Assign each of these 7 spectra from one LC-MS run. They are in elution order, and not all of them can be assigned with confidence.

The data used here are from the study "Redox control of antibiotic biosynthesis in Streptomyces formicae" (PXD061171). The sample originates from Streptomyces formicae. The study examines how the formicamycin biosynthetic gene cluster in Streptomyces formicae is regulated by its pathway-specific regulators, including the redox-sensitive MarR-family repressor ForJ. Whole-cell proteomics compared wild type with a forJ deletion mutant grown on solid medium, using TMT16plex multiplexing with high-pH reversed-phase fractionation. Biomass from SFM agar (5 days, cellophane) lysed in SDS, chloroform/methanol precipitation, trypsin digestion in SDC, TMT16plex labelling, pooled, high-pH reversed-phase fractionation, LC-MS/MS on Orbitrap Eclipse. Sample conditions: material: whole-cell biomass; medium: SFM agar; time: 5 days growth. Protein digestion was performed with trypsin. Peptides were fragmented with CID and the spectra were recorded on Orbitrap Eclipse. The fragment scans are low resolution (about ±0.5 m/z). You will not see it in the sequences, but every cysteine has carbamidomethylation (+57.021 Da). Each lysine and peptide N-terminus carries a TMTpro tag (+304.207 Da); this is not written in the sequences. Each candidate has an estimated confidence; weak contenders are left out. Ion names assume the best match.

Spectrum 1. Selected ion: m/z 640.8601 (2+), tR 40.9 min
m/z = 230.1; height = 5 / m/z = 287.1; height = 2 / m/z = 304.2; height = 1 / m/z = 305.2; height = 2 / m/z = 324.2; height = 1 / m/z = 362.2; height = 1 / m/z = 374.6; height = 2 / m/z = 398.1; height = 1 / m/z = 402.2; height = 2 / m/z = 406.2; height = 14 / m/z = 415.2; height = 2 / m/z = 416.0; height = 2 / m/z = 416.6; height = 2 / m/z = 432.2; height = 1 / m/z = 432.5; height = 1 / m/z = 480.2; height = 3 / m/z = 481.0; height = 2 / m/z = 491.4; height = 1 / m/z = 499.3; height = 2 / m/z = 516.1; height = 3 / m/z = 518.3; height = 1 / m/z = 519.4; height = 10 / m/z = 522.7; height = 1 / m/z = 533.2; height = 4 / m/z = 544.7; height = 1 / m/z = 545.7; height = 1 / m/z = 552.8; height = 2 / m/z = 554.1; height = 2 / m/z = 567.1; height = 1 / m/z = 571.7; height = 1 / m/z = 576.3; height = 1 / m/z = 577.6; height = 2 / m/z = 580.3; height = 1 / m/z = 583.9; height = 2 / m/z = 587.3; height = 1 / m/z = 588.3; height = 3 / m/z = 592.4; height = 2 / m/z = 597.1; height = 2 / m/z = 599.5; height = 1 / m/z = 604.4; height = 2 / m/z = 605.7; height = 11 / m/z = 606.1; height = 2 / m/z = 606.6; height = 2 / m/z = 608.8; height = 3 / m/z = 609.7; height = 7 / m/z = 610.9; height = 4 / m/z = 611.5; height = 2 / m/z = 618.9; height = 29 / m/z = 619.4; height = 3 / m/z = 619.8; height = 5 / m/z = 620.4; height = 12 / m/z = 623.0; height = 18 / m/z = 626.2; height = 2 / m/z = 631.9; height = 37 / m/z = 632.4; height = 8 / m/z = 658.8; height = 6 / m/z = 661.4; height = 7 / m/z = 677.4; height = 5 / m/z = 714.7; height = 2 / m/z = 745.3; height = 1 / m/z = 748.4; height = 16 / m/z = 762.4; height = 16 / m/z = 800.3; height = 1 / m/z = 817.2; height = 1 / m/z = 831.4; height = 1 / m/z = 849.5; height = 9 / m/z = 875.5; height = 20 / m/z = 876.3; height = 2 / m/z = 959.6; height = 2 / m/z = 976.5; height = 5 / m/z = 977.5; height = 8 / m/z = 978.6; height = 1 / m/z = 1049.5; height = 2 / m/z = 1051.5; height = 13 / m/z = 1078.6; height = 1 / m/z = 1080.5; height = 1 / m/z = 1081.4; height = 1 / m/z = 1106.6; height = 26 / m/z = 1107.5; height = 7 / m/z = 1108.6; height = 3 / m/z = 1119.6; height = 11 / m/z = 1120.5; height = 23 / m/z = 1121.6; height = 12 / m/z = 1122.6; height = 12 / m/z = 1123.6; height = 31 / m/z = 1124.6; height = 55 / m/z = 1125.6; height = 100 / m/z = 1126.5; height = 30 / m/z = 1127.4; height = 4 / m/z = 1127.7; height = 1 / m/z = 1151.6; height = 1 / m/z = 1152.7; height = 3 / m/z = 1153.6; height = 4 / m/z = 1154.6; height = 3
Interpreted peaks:
- 533.2: y4
- 661.4: y6 +GA
- 762.4: y7 +T
- 875.5: y8 +I
- 406.2: b1 +T
- 519.4: b2 +I
- 620.4: b3 +T
- 677.4: b4 +G
- 748.4: b5 +A
- 849.5: b6 +T
- 977.5: b7 +Q
- 1106.6: b8 +E
- 287.1: y2-NH3
- 516.1: y4-NH3
- 959.6: b7-H2O
- 592.4: a3
- 631.9: precursor-H2O++
- 876.3: y8 M+1
- 978.6: b7 M+1
- 1107.5: b8 M+1
Rank 1: TITGATQER
Confidence: high

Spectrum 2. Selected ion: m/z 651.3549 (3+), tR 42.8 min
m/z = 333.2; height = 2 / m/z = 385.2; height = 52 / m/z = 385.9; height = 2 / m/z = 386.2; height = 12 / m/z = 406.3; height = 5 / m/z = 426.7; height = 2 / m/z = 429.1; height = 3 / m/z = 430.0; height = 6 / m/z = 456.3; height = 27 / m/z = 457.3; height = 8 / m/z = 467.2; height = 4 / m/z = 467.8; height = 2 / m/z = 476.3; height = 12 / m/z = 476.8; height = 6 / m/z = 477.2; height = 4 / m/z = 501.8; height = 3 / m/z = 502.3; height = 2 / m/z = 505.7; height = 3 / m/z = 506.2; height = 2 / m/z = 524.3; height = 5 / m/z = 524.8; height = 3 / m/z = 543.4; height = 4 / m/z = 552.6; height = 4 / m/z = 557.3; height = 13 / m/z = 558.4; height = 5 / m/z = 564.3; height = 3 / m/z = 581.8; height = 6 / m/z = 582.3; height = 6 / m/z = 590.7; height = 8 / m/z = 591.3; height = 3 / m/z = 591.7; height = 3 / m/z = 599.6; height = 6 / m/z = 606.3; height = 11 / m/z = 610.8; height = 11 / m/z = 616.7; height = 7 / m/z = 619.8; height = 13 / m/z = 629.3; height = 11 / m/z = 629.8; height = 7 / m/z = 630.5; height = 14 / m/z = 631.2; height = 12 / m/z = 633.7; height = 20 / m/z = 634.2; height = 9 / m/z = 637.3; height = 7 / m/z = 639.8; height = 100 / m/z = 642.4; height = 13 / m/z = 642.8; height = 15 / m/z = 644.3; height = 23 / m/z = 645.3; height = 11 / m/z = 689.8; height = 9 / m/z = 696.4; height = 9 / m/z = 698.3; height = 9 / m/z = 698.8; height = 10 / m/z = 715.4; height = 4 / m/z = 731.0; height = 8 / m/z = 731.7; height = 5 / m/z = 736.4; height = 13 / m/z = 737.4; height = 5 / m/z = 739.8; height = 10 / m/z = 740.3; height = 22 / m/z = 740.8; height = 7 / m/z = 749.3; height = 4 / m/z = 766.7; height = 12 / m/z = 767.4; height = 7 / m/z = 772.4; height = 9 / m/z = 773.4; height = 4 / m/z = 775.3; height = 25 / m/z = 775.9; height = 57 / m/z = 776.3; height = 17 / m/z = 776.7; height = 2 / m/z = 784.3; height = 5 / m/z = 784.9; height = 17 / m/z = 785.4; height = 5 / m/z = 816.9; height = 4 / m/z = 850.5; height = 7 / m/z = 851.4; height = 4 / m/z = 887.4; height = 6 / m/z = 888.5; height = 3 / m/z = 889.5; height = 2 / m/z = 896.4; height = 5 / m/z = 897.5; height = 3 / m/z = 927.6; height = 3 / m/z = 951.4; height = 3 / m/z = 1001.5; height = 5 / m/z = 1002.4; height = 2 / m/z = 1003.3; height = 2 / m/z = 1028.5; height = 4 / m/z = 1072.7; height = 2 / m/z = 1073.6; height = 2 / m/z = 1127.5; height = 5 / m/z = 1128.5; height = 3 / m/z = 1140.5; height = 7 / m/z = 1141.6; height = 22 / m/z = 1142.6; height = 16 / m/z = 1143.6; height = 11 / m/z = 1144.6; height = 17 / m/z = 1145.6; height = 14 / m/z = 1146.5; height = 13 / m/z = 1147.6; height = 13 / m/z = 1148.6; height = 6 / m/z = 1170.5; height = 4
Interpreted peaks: nothing assigned
Rank 1: no peptide assigned

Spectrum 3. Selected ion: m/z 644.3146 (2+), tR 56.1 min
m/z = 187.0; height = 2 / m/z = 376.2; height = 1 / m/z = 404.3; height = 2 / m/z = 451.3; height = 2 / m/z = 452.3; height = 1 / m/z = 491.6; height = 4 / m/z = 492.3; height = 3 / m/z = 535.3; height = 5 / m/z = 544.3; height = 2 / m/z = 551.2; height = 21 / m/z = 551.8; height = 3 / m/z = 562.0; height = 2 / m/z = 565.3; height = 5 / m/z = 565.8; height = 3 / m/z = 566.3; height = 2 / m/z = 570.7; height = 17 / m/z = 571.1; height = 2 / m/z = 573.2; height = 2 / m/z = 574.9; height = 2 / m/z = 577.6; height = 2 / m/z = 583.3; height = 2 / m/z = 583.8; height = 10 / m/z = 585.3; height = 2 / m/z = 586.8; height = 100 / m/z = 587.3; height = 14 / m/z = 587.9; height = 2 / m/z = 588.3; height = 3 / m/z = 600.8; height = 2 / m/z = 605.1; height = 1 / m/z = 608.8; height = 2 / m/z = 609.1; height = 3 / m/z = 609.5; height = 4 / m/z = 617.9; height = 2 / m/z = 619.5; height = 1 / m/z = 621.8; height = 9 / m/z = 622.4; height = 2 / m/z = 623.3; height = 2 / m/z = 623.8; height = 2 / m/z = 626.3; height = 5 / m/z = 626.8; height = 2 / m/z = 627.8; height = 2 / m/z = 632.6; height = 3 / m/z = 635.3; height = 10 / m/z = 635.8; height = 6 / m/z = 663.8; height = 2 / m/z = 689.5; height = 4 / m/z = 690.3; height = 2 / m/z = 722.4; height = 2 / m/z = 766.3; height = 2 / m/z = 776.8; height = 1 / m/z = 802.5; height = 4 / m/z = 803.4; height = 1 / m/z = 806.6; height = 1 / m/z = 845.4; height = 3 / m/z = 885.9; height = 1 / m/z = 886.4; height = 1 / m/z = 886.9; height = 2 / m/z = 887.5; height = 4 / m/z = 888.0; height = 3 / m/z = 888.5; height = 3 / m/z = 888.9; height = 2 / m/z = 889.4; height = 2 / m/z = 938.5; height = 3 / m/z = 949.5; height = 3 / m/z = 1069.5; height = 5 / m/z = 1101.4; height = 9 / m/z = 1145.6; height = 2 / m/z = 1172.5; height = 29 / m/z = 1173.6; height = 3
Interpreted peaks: nothing assigned
Rank 1: unassigned

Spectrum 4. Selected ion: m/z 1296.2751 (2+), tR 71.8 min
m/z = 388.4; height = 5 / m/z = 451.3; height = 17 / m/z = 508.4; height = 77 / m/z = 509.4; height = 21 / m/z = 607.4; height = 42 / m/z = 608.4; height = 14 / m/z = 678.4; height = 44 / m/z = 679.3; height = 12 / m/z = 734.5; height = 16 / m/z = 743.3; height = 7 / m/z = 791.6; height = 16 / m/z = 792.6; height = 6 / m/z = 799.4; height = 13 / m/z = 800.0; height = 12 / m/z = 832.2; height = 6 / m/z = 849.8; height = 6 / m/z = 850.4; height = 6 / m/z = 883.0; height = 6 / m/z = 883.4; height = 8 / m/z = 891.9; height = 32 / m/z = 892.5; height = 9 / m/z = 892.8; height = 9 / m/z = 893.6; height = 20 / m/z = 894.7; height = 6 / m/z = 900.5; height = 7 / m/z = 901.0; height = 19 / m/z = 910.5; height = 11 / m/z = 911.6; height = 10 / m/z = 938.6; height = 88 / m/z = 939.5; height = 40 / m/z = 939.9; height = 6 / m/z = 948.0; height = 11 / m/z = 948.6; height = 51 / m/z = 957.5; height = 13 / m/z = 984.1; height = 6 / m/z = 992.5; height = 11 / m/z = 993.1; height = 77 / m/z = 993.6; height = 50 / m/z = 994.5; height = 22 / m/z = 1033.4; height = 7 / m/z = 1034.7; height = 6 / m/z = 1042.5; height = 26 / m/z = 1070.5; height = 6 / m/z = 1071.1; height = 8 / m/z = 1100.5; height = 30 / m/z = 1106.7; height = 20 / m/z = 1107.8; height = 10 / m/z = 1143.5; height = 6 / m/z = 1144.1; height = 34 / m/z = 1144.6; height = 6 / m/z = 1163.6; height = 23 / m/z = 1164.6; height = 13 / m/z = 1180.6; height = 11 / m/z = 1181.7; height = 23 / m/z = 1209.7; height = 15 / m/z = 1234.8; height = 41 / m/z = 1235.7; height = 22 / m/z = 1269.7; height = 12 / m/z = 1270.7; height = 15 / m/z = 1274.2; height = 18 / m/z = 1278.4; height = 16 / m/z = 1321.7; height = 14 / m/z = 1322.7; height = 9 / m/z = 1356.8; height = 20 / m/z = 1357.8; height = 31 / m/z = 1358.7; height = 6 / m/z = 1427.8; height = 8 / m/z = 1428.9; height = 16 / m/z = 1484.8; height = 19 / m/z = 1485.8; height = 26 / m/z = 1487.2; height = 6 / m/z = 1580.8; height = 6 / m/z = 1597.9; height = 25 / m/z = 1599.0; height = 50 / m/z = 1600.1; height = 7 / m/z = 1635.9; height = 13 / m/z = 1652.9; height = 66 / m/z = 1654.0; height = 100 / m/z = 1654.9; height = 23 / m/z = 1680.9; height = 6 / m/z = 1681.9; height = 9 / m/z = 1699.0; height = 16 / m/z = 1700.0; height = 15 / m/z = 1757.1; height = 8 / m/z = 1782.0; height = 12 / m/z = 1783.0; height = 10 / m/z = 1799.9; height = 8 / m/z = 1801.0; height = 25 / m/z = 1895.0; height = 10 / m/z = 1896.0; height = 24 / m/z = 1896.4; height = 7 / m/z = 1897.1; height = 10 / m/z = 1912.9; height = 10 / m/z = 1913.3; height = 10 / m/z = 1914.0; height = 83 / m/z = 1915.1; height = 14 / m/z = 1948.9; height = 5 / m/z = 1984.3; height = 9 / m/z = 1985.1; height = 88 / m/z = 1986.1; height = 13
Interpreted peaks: nothing assigned
Rank 1: not identified

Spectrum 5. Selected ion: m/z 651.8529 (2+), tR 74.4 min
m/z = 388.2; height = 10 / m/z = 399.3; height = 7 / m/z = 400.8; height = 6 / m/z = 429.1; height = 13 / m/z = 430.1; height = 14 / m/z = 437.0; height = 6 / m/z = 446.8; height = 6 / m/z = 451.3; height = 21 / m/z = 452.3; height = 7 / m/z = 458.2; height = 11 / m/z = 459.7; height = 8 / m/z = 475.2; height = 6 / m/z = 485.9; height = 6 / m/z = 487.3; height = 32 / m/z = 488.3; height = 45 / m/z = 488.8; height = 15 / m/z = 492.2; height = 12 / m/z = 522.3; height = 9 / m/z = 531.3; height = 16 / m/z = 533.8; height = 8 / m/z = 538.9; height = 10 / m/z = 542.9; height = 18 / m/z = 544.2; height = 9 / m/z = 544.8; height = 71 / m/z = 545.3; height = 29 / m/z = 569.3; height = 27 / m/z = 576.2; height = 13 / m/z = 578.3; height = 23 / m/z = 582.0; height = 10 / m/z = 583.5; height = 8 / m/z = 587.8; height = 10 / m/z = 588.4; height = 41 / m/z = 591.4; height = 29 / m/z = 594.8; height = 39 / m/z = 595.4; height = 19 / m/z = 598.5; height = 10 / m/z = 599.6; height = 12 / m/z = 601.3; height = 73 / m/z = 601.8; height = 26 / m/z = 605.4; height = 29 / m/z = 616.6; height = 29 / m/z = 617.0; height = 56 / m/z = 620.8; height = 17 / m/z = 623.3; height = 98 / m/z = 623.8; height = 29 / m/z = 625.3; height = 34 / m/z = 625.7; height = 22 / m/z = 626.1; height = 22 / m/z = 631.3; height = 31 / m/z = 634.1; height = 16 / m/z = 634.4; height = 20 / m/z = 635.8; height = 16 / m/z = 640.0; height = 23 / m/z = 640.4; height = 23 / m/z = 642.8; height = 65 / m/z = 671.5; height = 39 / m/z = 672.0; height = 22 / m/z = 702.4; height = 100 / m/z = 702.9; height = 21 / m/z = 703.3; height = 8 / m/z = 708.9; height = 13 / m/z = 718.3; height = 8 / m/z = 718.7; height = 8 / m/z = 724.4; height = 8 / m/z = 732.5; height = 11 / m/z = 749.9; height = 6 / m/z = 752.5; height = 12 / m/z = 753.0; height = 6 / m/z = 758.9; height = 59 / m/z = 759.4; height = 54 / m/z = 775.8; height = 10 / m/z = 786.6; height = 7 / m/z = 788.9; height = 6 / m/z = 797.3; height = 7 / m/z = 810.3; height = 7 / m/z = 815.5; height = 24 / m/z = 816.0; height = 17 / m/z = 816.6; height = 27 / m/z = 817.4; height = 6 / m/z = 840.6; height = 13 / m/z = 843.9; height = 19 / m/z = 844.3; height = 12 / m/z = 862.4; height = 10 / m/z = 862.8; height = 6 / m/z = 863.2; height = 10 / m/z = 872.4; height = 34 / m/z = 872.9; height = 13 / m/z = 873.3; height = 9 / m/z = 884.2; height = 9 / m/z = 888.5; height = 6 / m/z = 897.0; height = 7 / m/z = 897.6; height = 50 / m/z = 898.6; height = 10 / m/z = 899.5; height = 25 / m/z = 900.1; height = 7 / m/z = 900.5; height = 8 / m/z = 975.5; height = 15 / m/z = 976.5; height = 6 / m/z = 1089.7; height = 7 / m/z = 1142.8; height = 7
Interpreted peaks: nothing assigned
Rank 1: no peptide assigned

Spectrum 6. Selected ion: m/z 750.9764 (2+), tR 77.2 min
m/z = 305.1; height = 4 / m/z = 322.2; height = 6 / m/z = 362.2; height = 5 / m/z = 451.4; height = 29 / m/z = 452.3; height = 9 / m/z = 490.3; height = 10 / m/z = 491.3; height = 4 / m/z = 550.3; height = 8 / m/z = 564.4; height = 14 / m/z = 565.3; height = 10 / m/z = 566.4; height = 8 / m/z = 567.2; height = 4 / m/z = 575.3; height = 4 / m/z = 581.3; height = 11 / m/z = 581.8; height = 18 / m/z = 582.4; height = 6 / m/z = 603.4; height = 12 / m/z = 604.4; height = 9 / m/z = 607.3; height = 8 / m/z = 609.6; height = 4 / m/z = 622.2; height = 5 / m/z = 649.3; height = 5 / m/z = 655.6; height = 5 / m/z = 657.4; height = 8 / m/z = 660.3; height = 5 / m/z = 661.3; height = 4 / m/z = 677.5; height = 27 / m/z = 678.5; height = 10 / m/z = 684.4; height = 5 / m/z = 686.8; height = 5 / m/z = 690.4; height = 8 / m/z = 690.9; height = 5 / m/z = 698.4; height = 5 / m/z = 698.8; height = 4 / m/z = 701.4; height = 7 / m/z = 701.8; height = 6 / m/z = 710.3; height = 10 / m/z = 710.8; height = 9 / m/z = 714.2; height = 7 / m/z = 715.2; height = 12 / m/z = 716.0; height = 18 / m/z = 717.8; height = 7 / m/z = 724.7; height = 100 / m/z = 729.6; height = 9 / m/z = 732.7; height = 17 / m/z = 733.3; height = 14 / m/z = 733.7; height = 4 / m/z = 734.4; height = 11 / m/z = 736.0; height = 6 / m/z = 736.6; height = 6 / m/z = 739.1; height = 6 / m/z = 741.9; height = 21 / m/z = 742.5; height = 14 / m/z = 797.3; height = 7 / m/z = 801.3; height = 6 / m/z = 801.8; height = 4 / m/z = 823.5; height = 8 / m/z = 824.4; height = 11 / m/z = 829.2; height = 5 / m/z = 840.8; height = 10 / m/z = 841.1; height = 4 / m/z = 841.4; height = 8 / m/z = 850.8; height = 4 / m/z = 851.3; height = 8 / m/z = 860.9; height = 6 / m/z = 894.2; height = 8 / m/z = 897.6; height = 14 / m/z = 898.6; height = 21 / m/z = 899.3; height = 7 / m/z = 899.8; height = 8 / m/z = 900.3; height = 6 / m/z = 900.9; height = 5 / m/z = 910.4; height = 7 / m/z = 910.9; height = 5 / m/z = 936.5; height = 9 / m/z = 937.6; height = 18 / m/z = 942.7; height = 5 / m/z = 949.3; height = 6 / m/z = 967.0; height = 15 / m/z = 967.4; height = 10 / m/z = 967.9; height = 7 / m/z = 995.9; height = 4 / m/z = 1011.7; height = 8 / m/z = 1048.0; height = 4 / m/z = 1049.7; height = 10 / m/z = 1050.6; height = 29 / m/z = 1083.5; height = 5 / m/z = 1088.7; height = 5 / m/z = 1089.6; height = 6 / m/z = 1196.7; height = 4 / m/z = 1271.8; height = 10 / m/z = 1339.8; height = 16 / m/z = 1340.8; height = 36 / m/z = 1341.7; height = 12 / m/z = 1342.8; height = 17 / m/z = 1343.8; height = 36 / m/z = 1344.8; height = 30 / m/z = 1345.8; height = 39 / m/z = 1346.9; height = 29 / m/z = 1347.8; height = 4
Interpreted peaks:
- 451.4: y1 +K
- 564.4: y2 +L
- 677.5: y3 +L
- 897.6: y5 +GY
- 362.2: b1 +G
- 490.3: b2 +Q
- 603.4: b3 +I
- 823.5: b5 +GY
- 936.5: b6 +L
- 1049.7: b7 +L
- 575.3: a3
- 452.3: y1 M+1
- 491.3: b2 M+1
- 678.5: y3 M+1
Rank 1: GQIGYLLK as its M+1 isotope
Confidence: high

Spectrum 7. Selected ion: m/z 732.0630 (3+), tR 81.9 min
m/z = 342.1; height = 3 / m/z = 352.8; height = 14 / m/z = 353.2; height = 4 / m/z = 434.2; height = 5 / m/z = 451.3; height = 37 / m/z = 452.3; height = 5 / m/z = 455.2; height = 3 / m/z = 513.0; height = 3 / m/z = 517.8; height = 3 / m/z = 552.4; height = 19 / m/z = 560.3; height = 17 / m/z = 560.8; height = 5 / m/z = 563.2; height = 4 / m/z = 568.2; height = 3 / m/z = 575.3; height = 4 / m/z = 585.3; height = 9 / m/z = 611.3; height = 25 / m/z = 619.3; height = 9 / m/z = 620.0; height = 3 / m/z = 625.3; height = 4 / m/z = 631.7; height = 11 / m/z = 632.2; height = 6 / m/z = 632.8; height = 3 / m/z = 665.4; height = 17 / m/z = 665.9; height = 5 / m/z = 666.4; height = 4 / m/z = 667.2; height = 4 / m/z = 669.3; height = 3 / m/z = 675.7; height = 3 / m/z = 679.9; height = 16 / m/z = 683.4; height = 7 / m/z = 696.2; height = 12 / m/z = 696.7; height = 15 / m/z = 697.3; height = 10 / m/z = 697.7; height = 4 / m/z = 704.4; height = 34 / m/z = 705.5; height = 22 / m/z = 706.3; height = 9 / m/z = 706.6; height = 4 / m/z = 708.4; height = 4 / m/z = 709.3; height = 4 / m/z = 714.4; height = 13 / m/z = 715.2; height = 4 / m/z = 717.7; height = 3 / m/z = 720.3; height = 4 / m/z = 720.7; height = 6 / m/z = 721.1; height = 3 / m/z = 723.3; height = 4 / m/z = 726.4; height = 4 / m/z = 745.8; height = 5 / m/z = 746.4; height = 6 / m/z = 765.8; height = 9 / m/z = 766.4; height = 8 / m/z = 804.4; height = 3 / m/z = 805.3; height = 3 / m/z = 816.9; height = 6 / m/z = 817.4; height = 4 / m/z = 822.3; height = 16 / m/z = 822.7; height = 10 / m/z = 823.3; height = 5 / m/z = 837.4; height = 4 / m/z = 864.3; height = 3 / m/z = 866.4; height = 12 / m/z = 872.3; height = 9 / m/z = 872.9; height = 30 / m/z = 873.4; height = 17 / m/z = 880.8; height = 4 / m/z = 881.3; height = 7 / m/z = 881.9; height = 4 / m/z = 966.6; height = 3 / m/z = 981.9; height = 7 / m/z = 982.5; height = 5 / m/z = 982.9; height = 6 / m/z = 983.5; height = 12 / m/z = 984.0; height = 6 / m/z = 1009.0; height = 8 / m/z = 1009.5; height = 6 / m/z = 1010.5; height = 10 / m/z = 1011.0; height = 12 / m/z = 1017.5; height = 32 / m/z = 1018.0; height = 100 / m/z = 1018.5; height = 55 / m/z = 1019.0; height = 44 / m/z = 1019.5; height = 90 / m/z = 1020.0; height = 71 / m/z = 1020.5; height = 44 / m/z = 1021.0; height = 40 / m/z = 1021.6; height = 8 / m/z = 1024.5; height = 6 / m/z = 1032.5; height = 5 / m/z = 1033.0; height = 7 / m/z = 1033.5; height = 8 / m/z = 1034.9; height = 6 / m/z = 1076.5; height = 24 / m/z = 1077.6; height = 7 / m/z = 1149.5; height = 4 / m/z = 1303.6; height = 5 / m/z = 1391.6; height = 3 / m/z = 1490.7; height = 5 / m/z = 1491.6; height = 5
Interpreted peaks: nothing assigned
Rank 1: no peptide assigned